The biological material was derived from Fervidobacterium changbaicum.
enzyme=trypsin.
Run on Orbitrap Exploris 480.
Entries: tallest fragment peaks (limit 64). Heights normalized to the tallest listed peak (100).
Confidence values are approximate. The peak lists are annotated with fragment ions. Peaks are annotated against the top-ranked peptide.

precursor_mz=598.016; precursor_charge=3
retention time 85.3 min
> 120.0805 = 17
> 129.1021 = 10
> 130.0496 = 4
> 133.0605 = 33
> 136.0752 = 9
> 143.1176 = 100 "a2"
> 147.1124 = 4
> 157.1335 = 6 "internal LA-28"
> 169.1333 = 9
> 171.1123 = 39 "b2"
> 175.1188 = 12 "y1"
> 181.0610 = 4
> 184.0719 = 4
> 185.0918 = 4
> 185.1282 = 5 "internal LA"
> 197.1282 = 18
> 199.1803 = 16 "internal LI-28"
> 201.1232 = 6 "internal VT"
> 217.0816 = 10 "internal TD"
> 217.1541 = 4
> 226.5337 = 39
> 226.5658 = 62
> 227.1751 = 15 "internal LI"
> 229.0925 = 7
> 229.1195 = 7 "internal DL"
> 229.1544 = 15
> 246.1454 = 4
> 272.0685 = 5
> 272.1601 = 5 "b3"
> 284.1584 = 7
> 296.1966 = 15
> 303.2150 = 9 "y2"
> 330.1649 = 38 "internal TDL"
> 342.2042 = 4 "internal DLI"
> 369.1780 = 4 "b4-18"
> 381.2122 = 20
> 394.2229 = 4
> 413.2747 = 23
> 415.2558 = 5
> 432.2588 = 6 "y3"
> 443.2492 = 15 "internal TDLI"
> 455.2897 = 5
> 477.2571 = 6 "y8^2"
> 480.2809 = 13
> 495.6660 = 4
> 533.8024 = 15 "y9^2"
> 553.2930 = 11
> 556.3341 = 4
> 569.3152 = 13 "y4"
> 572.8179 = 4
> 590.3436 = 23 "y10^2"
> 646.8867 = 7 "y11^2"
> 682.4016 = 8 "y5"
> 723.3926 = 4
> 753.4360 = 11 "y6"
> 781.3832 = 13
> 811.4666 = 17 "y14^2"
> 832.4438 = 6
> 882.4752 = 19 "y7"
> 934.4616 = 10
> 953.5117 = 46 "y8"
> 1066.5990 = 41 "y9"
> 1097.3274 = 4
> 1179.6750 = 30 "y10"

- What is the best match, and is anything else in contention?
  AVTDLIILAEALHEKR
Estimated confidence: confident, 99%

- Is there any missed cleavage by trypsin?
  1 altogether: after K15.

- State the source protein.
  AAA family ATPase (CBS1_00895, A0ABX5QPW9), residues 262 to 277.

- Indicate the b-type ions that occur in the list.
  b2 and b3.

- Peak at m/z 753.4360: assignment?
  mz=753.4360; ion=y6; description=the last 6 residues (ALHEKR), charge 1+